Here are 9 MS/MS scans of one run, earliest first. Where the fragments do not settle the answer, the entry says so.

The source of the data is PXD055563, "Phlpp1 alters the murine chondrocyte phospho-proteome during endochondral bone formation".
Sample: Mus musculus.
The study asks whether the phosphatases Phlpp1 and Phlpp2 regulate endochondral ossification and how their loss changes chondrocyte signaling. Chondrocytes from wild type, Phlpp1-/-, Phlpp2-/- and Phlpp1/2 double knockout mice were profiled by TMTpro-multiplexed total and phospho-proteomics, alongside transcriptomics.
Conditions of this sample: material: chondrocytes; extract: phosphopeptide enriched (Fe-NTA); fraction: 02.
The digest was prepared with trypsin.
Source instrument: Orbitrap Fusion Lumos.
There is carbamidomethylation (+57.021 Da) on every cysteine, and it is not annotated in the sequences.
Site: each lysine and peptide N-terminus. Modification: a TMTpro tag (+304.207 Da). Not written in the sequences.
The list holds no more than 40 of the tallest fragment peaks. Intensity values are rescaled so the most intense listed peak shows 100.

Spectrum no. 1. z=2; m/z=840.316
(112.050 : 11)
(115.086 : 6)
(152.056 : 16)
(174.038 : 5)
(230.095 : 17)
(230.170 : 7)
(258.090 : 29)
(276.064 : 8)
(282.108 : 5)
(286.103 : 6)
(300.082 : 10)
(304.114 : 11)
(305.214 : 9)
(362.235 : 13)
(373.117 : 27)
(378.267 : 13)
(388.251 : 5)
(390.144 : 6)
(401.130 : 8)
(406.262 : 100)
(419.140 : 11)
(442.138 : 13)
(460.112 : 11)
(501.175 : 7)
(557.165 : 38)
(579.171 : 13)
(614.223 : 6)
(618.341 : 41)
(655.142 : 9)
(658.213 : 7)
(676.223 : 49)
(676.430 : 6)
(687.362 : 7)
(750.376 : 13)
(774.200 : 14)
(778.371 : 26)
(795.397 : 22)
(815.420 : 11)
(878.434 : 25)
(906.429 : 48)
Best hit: TPDCQPCDS(+79.97)DT
Probability: 0.65
Alternative assignments: TPDCQPCDSDT(+79.97), probability 0.30
Measured neutral mass: 1678.617 Da
Peak annotations for the first candidate:
774.200 y6
406.262 b1
618.341 b3
778.371 b4
906.429 b5
304.114 y3-H3PO4
419.140 y4-H3PO4
579.171 y5-H3PO4
676.223 y6-H3PO4
378.267 a1
750.376 a4
878.434 a5
230.095 int. PC-CO
258.090 int. PC
276.064 int. DC
373.117 int. PDC
501.175 int. PDCQ
655.142 int. PCDS(+79.97)D
305.214 cleaved tag

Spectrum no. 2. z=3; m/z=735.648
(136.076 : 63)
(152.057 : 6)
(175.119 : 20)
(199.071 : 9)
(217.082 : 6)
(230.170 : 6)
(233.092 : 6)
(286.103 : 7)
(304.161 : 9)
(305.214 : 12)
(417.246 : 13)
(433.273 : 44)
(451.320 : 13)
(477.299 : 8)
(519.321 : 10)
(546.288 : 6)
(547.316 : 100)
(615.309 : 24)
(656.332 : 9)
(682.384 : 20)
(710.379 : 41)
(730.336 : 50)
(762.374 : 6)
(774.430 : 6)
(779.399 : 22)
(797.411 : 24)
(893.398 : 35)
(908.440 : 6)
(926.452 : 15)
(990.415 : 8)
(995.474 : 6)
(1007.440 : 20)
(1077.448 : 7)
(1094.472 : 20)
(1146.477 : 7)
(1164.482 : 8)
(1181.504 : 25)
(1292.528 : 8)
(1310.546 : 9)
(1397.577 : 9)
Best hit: QNYSESSNYDS(+79.97)ELER
Probability: 0.99
Measured neutral mass: 2203.922 Da
Peak annotations:
175.119 y1
304.161 y2
417.246 y3
546.288 y4
433.273 b1
547.316 b2
710.379 b3
797.411 b4
926.452 b5
615.309 y5-H3PO4
730.336 y6-H3PO4
893.398 y7-H3PO4
1007.440 y8-H3PO4
1094.472 y9-H3PO4
1181.504 y10-H3PO4
1310.546 y11-H3PO4
1397.577 y12-H3PO4
779.399 b4-H2O
908.440 b5-H2O
995.474 b6-H2O
519.321 a2
682.384 a3
199.071 int. SE-H2O
217.082 int. SE
136.076 imm. Y
305.214 cleaved tag

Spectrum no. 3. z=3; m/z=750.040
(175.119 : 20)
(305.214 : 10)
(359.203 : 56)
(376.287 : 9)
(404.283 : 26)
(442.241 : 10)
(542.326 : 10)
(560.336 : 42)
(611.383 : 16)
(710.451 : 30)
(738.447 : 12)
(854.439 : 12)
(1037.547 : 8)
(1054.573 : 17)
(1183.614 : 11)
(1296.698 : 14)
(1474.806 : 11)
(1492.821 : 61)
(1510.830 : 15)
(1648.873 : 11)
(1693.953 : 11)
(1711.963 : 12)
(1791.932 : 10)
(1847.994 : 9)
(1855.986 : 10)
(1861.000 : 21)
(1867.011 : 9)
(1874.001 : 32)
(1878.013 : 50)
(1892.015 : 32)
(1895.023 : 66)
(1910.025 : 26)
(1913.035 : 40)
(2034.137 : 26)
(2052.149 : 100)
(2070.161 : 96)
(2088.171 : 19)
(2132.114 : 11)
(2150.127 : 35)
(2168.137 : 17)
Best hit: VSS(+79.97)PVLETVQQRT(+79.97)PSR
Probability: 0.85
Alternative assignments: VS(+79.97)SPVLETVQQRT(+79.97)PSR, probability 0.05
Measured neutral mass: 2247.098 Da
Peak annotations for the first candidate:
175.119 y1
359.203 y3
404.283 b1
854.439 b5
442.241 y4-H3PO4
1054.573 y9-H3PO4
1183.614 y10-H3PO4
1492.821 y13-H3PO4
560.336 b3-H3PO4
1791.932 b13-H3PO4
376.287 a1
305.214 cleaved tag

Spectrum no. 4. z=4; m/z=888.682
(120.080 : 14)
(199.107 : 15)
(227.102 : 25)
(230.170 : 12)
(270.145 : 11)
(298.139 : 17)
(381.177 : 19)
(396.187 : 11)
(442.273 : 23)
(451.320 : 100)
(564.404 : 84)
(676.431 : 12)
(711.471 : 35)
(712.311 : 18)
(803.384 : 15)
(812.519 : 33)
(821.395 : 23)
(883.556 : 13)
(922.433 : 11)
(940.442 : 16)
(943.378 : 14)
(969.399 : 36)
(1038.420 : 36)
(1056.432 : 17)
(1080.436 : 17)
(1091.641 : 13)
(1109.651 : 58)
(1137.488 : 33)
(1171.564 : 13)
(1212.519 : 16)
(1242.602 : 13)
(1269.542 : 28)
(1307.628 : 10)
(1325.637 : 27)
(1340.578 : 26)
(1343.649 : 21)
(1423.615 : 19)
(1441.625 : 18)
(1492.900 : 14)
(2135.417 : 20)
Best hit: HSS(+79.97)TGDSVGGATPATGSVSGESEPEATFLK
Probability: 0.40
Alternative assignments: HS(+79.97)STGDSVGGATPATGSVSGESEPEATFLK, probability 0.25; HSST(+79.97)GDSVGGATPATGSVSGESEPEATFLK, probability 0.20
Measured neutral mass: 3550.699 Da
Peak annotations for the first candidate:
451.320 y1
564.404 y2
711.471 y3
812.519 y4
883.556 y5
1109.651 y7
442.273 b1
969.399 b6
1056.432 b7
1212.519 b9
1269.542 b10
1340.578 b11
1441.625 b12
1091.641 y7-H2O
1038.420 b7-H2O
1137.488 b8-H2O
1171.564 b10-H3PO4
1242.602 b11-H3PO4
1343.649 b12-H3PO4
1423.615 b12-H2O
712.311 b12-H2O++
199.107 int. TP
227.102 int. EP
270.145 int. ATP
298.139 int. PEA
120.080 imm. F

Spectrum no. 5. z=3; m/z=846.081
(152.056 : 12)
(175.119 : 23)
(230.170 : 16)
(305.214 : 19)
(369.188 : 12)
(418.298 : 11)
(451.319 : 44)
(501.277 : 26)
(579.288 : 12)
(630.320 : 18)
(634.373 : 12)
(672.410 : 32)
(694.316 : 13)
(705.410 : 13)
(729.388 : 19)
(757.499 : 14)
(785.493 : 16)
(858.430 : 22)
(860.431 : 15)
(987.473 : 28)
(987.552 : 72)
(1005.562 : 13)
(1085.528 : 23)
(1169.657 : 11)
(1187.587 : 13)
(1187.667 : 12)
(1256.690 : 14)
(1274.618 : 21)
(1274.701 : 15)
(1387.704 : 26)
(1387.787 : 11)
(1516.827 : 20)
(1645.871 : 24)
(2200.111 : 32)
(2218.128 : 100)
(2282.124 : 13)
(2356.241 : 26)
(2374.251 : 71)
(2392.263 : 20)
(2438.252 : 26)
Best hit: ARAS(+79.97)LSDLSSLEEVEGM(+15.99)SVR
Probability: 0.60
Alternative assignments: ARASLSDLS(+79.97)SLEEVEGM(+15.99)SVR, probability 0.20; ARASLSDLSS(+79.97)LEEVEGM(+15.99)SVR, probability 0.10; ARASLS(+79.97)DLSSLEEVEGM(+15.99)SVR, probability 0.10
Measured neutral mass: 2535.221 Da
Peak annotations for the first candidate:
175.119 y1
694.316 y6
1085.528 b7
501.277 y5-CH4SO
630.320 y6-CH4SO
729.388 y7-CH4SO
858.430 y8-CH4SO
987.473 y9-CH4SO
1187.587 y11-CH4SO
1274.618 y12-CH4SO
1387.704 y13-CH4SO
672.410 b4-H3PO4
785.493 b5-H3PO4
987.552 b7-H3PO4
1187.667 b9-H3PO4
1274.701 b10-H3PO4
1387.787 b11-H3PO4
1516.827 b12-H3PO4
1645.871 b13-H3PO4
305.214 cleaved tag

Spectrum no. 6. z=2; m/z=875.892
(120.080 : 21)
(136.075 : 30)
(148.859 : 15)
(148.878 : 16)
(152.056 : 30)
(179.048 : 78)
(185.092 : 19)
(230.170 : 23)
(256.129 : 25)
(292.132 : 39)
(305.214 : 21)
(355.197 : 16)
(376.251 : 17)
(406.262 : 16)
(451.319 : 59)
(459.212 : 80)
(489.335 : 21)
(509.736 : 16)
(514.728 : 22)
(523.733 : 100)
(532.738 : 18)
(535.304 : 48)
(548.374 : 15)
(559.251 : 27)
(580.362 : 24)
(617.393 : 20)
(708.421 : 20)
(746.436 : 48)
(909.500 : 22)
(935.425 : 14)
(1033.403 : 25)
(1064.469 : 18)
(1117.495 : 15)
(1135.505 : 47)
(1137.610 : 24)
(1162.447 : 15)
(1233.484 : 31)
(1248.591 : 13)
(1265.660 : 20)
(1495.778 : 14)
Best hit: TETS(+79.97)DDEALLLC
Probability: 0.85
Alternative assignments: TET(+79.97)SDDEALLLC, probability 0.15
Measured neutral mass: 1749.769 Da
Peak annotations for the first candidate:
179.048 y1
292.132 y2
406.262 b1
535.304 b2
1033.403 b6
1162.447 b7
1233.484 b8
935.425 b6-H3PO4
1064.469 b7-H3PO4
1135.505 b8-H3PO4
1248.591 b9-H3PO4
305.214 cleaved tag

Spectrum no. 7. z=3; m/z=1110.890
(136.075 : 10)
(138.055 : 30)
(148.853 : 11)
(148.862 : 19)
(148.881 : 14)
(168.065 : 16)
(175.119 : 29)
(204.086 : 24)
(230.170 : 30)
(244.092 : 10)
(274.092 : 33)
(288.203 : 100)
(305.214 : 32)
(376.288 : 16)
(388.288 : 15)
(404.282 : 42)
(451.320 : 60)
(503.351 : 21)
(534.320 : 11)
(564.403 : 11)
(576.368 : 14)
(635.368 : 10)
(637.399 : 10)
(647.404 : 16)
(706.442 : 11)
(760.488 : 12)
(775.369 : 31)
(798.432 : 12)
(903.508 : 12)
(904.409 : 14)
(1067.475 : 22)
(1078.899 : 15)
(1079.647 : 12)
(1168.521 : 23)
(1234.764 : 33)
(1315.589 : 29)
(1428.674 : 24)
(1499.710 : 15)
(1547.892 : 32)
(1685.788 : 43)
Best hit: VVTEKS(+79.97)PTDWALFTYEGNSNDIR
Probability: 0.85
Alternative assignments: VVT(+79.97)EKSPTDWALFTYEGNSNDIR, probability 0.10
Measured neutral mass: 3329.648 Da
Peak annotations for the first candidate:
175.119 y1
288.203 y2
775.369 y7
904.409 y8
1067.475 y9
1168.521 y10
1315.589 y11
1428.674 y12
1499.710 y13
1685.788 y14
404.282 b1
503.351 b2
1234.764 b6-H3PO4
1547.892 b9-H3PO4
376.288 a1
136.075 imm. Y
305.214 cleaved tag

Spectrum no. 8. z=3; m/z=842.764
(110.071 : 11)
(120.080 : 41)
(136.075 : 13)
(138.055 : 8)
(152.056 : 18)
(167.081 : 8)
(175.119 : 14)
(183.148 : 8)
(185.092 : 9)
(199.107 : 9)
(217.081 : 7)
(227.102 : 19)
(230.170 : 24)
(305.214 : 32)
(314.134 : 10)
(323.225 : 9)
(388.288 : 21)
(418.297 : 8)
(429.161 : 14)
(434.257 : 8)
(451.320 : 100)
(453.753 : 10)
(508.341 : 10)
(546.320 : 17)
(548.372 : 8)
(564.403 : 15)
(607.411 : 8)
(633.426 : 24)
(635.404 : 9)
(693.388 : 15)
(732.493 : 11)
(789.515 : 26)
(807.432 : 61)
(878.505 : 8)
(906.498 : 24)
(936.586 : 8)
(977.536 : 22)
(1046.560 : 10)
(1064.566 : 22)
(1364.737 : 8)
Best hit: GPSFNVASPESDFGVS(+79.97)LK
Probability: 0.99
Measured neutral mass: 2525.270 Da
Peak annotations:
451.320 y1
564.403 y2
546.320 b3
693.388 b4
807.432 b5
906.498 b6
977.536 b7
1064.566 b8
633.426 y3-H3PO4
732.493 y4-H3PO4
789.515 y5-H3PO4
936.586 y6-H3PO4
1364.737 y10-H3PO4
1046.560 b8-H2O
878.505 a6
167.081 int. PS-H2O
185.092 int. PS
199.107 int. PE-CO
217.081 int. ES
227.102 int. PE
314.134 int. SPE
429.161 int. PESD
120.080 imm. F
305.214 cleaved tag

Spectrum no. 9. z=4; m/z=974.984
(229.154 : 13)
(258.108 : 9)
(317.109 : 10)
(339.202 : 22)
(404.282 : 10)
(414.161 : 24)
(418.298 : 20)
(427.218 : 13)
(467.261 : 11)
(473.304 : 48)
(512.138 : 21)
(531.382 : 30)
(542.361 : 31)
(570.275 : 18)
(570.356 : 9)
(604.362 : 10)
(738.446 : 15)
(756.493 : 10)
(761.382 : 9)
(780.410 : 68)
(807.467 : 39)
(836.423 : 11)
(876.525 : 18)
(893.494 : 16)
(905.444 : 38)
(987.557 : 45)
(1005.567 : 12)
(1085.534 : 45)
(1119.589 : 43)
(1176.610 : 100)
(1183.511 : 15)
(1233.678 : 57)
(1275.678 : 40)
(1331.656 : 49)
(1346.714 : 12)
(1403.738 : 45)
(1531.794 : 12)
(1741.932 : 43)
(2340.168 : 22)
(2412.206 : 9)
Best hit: VS(+79.97)PPAS(+79.97)PTLDVELGAGEAPLQGAVGPELPLGGSHGR
Probability: 0.90
Measured neutral mass: 3895.907 Da
Peak annotations:
570.275 y6
780.410 y8
893.494 y9
1119.589 y11
1176.610 y12
1275.678 y13
1346.714 y14
1403.738 y15
1531.794 y16
1741.932 y18
404.282 b1
836.423 b5
473.304 b2-H3PO4
570.356 b3-H3PO4
738.446 b5-H3PO4
905.444 b6-H3PO4
1183.511 b8-H2O
1331.656 b10-H3PO4
258.108 int. AGE
339.202 int. PLQ
427.218 int. PTLD
467.261 int. PLQGA